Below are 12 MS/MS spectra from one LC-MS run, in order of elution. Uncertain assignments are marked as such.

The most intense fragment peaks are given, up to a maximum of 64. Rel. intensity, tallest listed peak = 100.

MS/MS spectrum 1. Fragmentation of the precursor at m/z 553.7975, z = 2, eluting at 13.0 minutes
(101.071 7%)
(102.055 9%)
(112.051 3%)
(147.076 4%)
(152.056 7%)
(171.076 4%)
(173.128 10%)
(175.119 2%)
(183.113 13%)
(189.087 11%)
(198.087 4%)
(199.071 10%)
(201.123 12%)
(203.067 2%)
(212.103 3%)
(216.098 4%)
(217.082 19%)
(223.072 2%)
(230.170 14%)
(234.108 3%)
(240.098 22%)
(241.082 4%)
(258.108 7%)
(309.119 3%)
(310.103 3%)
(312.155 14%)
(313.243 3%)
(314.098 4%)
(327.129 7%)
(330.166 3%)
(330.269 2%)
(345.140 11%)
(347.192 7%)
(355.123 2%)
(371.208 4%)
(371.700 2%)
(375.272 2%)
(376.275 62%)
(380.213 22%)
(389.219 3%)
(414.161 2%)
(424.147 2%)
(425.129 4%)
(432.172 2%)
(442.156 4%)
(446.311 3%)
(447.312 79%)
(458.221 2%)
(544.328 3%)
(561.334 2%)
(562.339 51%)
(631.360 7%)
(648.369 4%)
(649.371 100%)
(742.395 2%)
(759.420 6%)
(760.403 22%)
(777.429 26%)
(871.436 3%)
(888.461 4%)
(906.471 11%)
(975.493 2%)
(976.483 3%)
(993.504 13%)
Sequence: ISEQSDAK[TMT6plex] (prob. 99%)
Elemental formula: C43[13C]4H80N11[15N]O18 | Precursor error: -1.2 ppm | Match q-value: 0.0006 | Protein: ATP synthase F(1) complex subunit alpha, mitochondrial (ATP5F1A, P25705)
Fragment annotation: 101.071 = imm Q; 102.055 = imm E; 173.128 = a2; 183.113 = b2-H2O; 189.087 = internal SE-CO; 198.087 = internal QS-H2O; 199.071 = internal SE-H2O; 201.123 = b2; 203.067 = internal SD; 216.098 = internal QS; 217.082 = internal SE; 230.170 = tag ion; 240.098 = internal EQ-H2O; 258.108 = internal EQ; 312.155 = b3-H2O; 327.129 = internal SEQ-H2O; 330.166 = b3; 345.140 = internal SEQ; 376.275 = y1; 380.213 = y5-H2O++; 389.219 = y5++; 432.172 = internal SEQS; 447.312 = y2; 458.221 = b4; 544.328 = y3-H2O; 562.339 = y3; 631.360 = y4-H2O; 649.371 = y4; 759.420 = y5-H2O; 760.403 = y5-NH3; 777.429 = y5; 888.461 = y6-H2O; 906.471 = y6; 975.493 = y7-H2O; 976.483 = y7-NH3; 993.504 = y7

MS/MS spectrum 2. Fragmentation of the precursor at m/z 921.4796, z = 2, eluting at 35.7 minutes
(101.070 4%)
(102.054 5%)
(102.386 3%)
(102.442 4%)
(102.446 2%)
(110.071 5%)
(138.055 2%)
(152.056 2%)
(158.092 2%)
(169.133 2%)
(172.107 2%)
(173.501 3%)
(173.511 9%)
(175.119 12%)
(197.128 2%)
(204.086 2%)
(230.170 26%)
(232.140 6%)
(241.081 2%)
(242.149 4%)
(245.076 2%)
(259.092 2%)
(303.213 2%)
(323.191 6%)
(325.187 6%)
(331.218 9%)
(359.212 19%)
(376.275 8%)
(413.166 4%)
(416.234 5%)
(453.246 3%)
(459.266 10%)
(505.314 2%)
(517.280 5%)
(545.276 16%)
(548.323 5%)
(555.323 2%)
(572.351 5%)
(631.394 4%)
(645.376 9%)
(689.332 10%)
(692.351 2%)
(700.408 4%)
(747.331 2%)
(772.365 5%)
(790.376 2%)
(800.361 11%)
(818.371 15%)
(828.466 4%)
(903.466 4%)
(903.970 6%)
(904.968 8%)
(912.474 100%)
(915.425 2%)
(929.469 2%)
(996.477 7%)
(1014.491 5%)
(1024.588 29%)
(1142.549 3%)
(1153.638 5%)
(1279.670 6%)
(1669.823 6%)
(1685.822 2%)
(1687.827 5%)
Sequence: no confident match

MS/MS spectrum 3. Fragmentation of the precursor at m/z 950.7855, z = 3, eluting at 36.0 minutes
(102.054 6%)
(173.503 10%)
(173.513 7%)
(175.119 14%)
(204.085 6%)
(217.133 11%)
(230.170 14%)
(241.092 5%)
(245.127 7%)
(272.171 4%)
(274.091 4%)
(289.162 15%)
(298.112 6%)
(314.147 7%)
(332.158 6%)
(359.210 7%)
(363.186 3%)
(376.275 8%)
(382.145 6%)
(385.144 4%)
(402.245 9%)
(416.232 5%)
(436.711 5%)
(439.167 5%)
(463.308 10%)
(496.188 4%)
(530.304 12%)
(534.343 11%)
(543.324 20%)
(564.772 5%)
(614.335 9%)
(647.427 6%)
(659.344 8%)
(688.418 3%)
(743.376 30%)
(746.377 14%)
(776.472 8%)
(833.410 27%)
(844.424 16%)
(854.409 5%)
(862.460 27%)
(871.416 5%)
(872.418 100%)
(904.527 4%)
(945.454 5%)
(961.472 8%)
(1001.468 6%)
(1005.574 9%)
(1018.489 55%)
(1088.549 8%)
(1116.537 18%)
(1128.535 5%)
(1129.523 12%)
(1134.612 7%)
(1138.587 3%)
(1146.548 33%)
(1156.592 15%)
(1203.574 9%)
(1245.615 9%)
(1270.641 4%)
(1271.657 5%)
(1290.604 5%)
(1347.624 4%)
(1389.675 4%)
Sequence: [TMT6plex]-EGPTEEPFSSGGGGSVQGQSSEQLNR (prob. 99%)
Elemental formula: C114[13C]4H185N34[15N]O47 | Precursor error: +2.8 ppm | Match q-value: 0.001 | Protein: Mitochondrial outer membrane protein SLC25A46 (SLC25A46, Q96AG3) | Specificity: one end was not made by the enzyme
Fragment annotation: 102.054 = imm E; 175.119 = y1; 217.133 = internal PF-CO; 230.170 = tag ion; 245.127 = internal PF; 289.162 = y2; 314.147 = internal QGQ; 332.158 = internal PFS; 359.210 = b1; 402.245 = y3; 416.232 = b2; 530.304 = y4; 564.772 = y10-H2O++; 614.335 = b4; 659.344 = y5; 743.376 = b5; 746.377 = y6; 833.410 = y7; 844.424 = a6; 854.409 = b6-H2O; 872.418 = b6; 961.472 = y8; 1001.468 = y9-NH3; 1018.489 = y9; 1088.549 = a8; 1116.537 = b8; 1128.535 = y10-H2O; 1129.523 = y10-NH3; 1146.548 = y10; 1203.574 = b9; 1245.615 = y11; 1290.604 = b10; 1347.624 = b11; 1389.675 = y13

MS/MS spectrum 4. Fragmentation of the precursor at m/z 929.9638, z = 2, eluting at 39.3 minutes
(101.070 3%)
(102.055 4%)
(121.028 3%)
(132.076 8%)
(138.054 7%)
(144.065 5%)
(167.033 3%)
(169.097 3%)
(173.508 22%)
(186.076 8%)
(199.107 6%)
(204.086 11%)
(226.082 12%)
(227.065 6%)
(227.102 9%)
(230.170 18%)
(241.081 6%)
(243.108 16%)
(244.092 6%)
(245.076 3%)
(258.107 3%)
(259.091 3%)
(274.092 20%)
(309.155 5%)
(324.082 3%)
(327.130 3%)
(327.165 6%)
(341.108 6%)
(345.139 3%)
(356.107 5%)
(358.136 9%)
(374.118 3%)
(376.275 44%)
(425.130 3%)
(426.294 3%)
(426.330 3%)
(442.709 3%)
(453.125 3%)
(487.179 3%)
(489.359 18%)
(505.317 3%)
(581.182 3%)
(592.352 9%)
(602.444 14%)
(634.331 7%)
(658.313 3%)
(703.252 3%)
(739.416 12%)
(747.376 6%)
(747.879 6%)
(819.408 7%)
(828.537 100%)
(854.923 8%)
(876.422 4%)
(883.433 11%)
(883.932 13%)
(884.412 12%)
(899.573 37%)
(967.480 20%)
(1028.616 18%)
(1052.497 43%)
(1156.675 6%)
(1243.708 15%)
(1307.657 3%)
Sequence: NQDEESQEAPELLK[TMT6plex] (prob. 99%)
Elemental formula: C75[13C]4H128N19[15N]O31 | Precursor error: -1.5 ppm | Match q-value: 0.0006 | Protein: ATP-binding cassette sub-family F member 1 (ABCF1, Q8NE71)
Fragment annotation: 101.070 = imm Q; 102.055 = imm E; 169.097 = internal AP; 199.107 = internal PE-CO; 226.082 = b2-NH3; 227.065 = internal DE-H2O; 227.102 = internal PE; 230.170 = tag ion; 241.081 = internal EE-H2O; 243.108 = b2; 244.092 = internal QD; 245.076 = internal DE; 258.107 = internal QE; 259.091 = internal EE; 327.130 = internal ESQ-H2O; 341.108 = b3-NH3; 345.139 = internal ESQ; 356.107 = internal DEE-H2O; 358.136 = b3; 374.118 = internal DEE; 376.275 = y1; 487.179 = b4; 489.359 = y2; 602.444 = y3; 703.252 = b6; 828.537 = y5; 899.573 = y6; 1028.616 = y7; 1156.675 = y8; 1243.708 = y9

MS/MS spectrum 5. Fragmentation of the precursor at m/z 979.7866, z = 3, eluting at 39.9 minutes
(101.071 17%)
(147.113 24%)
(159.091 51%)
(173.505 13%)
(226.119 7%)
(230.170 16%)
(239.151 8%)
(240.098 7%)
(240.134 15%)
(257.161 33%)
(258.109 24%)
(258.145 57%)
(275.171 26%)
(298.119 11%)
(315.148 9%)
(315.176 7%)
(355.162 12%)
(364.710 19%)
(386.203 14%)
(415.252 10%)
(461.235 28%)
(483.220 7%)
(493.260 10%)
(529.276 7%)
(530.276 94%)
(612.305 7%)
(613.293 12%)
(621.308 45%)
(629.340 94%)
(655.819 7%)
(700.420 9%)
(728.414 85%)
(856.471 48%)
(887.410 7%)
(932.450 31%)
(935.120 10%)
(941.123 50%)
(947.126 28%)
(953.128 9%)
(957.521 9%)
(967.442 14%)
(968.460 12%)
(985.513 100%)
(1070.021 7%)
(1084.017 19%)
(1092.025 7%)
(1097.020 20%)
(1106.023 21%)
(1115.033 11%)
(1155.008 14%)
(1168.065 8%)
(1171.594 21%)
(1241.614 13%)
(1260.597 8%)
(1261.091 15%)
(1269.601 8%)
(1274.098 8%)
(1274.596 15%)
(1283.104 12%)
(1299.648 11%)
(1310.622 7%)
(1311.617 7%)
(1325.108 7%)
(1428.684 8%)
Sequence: not identified

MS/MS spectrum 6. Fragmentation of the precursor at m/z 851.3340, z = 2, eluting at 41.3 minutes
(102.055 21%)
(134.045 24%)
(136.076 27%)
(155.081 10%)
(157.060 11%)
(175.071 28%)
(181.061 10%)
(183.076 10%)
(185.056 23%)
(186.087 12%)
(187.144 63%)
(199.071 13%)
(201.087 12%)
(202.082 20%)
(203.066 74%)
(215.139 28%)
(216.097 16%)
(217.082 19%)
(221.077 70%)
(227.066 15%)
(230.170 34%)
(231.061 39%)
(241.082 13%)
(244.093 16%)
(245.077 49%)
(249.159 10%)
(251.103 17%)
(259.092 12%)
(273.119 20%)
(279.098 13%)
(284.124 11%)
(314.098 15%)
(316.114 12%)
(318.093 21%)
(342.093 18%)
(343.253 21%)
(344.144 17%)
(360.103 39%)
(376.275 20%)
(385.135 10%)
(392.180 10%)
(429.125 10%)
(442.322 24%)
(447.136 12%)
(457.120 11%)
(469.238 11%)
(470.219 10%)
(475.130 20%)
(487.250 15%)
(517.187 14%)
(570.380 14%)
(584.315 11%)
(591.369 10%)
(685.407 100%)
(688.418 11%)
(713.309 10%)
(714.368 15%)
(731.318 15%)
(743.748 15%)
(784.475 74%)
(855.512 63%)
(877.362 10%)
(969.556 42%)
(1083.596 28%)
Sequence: TLSNAEDYLDDEDSD (prob. 90%)
Elemental formula: C68H100N16O35 | Precursor error: -0.1 ppm | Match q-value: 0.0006 | Protein: Osteoclast-stimulating factor 1 (OSTF1, Q92882)
Fragment annotation: 102.055 = imm E; 134.045 = y1; 136.076 = imm Y; 187.144 = a2; 203.066 = y2-H2O; 215.139 = b2; 221.077 = y2; 273.119 = internal SNA; 316.114 = internal AED; 318.093 = y3-H2O; 342.093 = internal DDE-H2O; 344.144 = internal LDD; 360.103 = internal DDE; 392.180 = internal DYL; 447.136 = y4-H2O; 469.238 = b5-H2O; 470.219 = b5-NH3; 475.130 = internal DDED; 487.250 = b5; 713.309 = b7-H2O; 731.318 = b7; 877.362 = b8-NH3

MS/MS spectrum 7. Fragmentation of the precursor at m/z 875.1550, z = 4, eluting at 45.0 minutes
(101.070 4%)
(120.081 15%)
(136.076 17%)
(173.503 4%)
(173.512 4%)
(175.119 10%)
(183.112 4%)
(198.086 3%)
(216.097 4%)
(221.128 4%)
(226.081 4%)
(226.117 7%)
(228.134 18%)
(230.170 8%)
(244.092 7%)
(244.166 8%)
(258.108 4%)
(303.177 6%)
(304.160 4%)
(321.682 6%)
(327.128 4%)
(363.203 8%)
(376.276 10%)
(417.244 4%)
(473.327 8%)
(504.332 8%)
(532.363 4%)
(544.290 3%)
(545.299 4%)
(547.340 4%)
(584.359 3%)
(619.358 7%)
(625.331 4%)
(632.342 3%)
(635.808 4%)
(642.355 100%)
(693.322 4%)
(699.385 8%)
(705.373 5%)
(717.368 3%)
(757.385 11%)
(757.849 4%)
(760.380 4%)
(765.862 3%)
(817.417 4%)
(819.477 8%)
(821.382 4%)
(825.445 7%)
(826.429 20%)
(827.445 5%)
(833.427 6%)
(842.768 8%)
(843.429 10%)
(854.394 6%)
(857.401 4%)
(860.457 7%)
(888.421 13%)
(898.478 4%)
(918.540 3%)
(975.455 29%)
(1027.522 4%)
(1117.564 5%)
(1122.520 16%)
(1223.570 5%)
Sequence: AGVYPEK[TMT6plex]DQAENEDGAQENTFSMDPQLER (prob. 90%)
Elemental formula: C144[13C]4H226N39[15N]O56S | Precursor error: +0.5 ppm | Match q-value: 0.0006 | Protein: Dynamin-2 (DNM2, P50570)
Fragment annotation: 101.070 = a2; 120.081 = imm F; 136.076 = imm Y; 175.119 = y1; 198.086 = internal NT-H2O; 216.097 = internal NT; 226.117 = internal PQ; 228.134 = b3; 230.170 = tag ion; 244.092 = internal DQ; 258.108 = internal QE; 304.160 = y2; 321.682 = y5++; 417.244 = y3; 545.299 = y4; 584.359 = internal PEK[TMT6plex]; 625.331 = y5-NH3; 642.355 = y5; 699.385 = internal PEK[TMT6plex]D; 757.385 = y6; 827.445 = internal PEK[TMT6plex]DQ; 888.421 = y7; 898.478 = internal PEK[TMT6plex]DQA; 975.455 = y8; 1122.520 = y9; 1223.570 = y10

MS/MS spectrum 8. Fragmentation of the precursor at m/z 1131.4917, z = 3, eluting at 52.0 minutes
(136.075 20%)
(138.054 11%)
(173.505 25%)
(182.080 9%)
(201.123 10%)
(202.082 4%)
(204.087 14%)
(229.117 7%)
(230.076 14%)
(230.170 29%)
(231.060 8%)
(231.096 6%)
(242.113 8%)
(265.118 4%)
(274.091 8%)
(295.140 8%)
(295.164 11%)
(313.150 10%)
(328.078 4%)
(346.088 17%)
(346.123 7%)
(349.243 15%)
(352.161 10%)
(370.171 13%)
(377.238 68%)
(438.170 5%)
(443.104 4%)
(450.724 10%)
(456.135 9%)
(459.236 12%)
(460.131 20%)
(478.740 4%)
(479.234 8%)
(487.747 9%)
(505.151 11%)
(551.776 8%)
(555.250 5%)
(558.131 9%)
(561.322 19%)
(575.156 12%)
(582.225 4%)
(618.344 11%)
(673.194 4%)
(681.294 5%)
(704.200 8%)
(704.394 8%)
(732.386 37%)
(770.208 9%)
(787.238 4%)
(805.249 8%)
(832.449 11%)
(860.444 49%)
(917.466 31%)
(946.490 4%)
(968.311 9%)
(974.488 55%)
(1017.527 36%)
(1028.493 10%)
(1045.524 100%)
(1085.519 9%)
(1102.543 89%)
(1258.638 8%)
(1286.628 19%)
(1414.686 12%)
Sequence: [TMT6plex]-FPSGNQGGAGPSQGSGGGTGGSVYTEDNDDDLY (prob. 90%)
Elemental formula: C138[13C]4H207N38[15N]O58 | Precursor error: -0.6 ppm | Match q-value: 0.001 | Protein: Transitional endoplasmic reticulum ATPase (VCP, P55072) | Specificity: one end was not made by the enzyme
Fragment annotation: 136.075 = imm Y; 182.080 = y1; 201.123 = internal DL-CO; 202.082 = internal GSG; 229.117 = internal DL; 230.076 = internal DN; 230.170 = tag ion; 231.060 = internal DD; 231.096 = internal TE; 242.113 = internal PSG; 265.118 = internal YT; 295.140 = internal PSQ-H2O; 295.164 = y2; 313.150 = internal PSQ; 346.088 = internal DDD; 346.123 = internal TED; 349.243 = a1; 370.171 = internal GPSQ; 377.238 = b1; 460.131 = internal DNDD; 561.322 = b3; 618.344 = b4; 704.394 = a5; 732.386 = b5; 832.449 = a6; 860.444 = b6; 917.466 = b7; 946.490 = a8; 974.488 = b8; 1017.527 = a9; 1028.493 = b9-NH3; 1045.524 = b9; 1085.519 = b10-NH3; 1102.543 = b10; 1258.638 = a12; 1286.628 = b12; 1414.686 = b13

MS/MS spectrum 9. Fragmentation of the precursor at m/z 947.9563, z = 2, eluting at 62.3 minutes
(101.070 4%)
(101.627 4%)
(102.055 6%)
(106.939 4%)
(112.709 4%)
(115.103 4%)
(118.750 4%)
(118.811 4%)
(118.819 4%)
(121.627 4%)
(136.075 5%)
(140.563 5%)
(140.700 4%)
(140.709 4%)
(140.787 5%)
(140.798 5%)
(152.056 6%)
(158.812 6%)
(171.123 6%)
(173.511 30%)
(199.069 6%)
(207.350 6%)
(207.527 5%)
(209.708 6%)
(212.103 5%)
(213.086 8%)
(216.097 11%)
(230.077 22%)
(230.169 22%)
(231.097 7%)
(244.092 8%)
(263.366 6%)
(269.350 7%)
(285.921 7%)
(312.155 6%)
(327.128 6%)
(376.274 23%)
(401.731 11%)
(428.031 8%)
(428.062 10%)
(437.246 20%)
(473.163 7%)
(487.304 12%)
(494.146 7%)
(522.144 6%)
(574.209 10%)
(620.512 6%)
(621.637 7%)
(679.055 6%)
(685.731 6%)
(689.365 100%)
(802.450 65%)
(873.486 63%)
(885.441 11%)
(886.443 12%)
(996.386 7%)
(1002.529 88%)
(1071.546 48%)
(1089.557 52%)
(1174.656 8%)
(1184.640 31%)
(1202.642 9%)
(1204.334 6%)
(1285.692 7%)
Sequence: [TMT6plex]-SGLSDLAESLTNDNET (prob. 90%)
Elemental formula: C74[13C]4H128N19[15N]O34 | Precursor error: -1.4 ppm | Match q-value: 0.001 | Protein: THO complex subunit 1 (THOC1, Q96FV9) | Specificity: one end was not made by the enzyme
Fragment annotation: 102.055 = y1-H2O; 216.097 = internal TN; 230.077 = internal ND; 230.169 = tag ion; 231.097 = y2-H2O; 244.092 = internal NE; 473.163 = internal NDNE; 487.304 = b3; 574.209 = y5-H2O; 689.365 = b5; 802.450 = b6; 873.486 = b7; 1002.529 = b8; 1071.546 = b9-H2O; 1089.557 = b9; 1174.656 = a10; 1184.640 = b10-H2O; 1202.642 = b10; 1285.692 = b11-H2O

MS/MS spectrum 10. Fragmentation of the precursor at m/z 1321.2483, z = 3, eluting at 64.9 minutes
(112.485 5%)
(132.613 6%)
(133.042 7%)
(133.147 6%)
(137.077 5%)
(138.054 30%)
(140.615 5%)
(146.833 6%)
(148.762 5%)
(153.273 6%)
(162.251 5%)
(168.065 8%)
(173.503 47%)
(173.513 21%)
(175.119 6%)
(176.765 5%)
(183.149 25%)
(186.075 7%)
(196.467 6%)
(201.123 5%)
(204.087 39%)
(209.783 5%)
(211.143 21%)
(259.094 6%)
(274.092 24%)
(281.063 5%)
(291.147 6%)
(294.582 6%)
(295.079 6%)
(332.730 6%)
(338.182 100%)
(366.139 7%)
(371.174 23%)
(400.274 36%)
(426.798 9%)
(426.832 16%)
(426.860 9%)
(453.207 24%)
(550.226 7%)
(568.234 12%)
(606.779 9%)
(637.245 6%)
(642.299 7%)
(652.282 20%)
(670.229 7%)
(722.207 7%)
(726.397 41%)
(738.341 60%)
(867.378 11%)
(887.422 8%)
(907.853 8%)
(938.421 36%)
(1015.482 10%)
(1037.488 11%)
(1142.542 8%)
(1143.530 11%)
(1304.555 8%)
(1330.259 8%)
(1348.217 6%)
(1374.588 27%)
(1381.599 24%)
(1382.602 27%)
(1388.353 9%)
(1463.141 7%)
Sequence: [TMT6plex]-GLPNDC[Carbamidomethyl]Q[Deamidated]QC[Carbamidomethyl]AC[Carbamidomethyl]PLISSSNNFSPSC[Carbamidomethyl]VAEGLDDYR (prob. 75%); [TMT6plex]-GLPNDC[Carbamidomethyl]QQ[Deamidated]C[Carbamidomethyl]AC[Carbamidomethyl]PLISSSNNFSPSC[Carbamidomethyl]VAEGLDDYR (prob. 10%)
The peaks do not settle the modification site.
Protein: Laminin subunit alpha-2 (LAMA2, P24043)
Fragment annotation (best match): 133.042 = imm C(cam); 175.119 = y1; 183.149 = internal LP-CO; 201.123 = internal IS; 211.143 = internal LP; 338.182 = y2; 371.174 = internal C[Carbamidomethyl]PL; 400.274 = b2; 453.207 = y3; 550.226 = y4-H2O; 568.234 = y4; 726.397 = b5; 738.341 = y6; 867.378 = y7; 938.421 = y8; 1037.488 = y9; 1143.530 = b8; 1374.588 = b10; 1381.599 = y12; 1382.602 = y12 isotope

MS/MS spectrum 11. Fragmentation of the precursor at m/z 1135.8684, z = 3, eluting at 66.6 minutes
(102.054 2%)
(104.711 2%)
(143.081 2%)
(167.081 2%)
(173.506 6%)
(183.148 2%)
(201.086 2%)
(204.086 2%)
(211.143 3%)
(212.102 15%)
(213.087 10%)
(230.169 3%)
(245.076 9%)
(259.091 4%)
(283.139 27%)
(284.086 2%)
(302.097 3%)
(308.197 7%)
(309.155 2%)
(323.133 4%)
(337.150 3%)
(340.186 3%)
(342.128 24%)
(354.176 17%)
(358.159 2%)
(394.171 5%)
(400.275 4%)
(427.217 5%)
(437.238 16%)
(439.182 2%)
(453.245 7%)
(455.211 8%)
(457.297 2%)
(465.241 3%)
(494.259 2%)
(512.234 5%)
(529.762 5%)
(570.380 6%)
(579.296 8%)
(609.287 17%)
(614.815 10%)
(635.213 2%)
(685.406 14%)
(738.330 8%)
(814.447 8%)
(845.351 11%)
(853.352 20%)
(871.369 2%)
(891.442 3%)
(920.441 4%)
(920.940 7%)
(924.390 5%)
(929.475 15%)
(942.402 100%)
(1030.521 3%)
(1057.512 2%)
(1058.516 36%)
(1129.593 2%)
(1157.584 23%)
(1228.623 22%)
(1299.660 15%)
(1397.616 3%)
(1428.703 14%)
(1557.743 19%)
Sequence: no peptide assigned

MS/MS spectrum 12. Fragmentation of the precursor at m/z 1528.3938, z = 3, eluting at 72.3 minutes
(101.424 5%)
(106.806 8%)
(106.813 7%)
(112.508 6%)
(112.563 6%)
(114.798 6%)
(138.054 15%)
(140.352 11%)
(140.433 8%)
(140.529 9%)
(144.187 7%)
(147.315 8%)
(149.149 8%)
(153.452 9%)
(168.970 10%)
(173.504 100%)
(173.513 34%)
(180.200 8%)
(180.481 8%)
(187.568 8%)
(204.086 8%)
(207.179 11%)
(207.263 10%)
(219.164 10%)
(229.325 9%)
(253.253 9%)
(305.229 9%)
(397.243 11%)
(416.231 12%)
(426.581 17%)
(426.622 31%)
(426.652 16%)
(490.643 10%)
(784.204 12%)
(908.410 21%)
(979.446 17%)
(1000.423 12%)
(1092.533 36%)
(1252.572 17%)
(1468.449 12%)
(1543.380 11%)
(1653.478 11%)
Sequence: [TMT6plex]-ADDTFEALC[Carbamidomethyl]IEPFSSPPELPDVM[Oxidation]K[TMT6plex]PQDSGSSANEQAVQ selected as M+2 (prob. 25%); [TMT6plex]-ADDTFEALC[Carbamidomethyl]IEPFSSP[Oxidation]PELPDVMK[TMT6plex]PQDSGSSANEQAVQ selected as M+2 (prob. 5%); [TMT6plex]-ADDTFEALC[Carbamidomethyl]IEPFSSPP[Oxidation]ELPDVMK[TMT6plex]PQDSGSSANEQAVQ selected as M+2 (prob. 5%); [TMT6plex]-ADDTFEALC[Carbamidomethyl]IEP[Oxidation]FSSPPELPDVMK[TMT6plex]PQDSGSSANEQAVQ selected as M+2 (prob. 5%)
The peaks do not settle the modification site.
Fragment annotation (best match): 416.231 = b2; 908.410 = b6; 979.446 = b7; 1092.533 = b8; 1252.572 = b9

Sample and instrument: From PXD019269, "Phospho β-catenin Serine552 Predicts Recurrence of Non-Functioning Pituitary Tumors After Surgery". Sample species: Homo sapiens. Conditions of this sample: material: pituitary tumour tissue; clinical group: non-functioning pituitary tumour; extract: TiO2 phosphopeptide enrichment; tmt channels: non-invasive/non-recurrent (126), invasive (127, 129), recurrent (130); fraction: bRPLC fraction 2. The proteins had been digested by trypsin. Spectra were acquired by HCD fragmentation; the instrument was LTQ Orbitrap.